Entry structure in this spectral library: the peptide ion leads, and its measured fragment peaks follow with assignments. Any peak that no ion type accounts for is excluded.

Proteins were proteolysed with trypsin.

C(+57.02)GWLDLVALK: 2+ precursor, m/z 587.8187
84.081(120) (immonium K-NH3)
86.096(999) (immonium L/I)
129.102(132) (y1-H2O)
130.086(59) (y1-NH3)
133.043(170) (a1)
147.113(180) (y1)
159.092(324) (immonium W)
190.065(54) (a2)
218.059(151) (b2)
260.197(35) (y2)
331.235(108) (y3)
376.142(35) (a3)
399.223(38) (internal DLVA)
404.138(125) (b3)
430.302(31) (y4)
658.410(63) (y6)
771.497(64) (y7)
How sure: 99%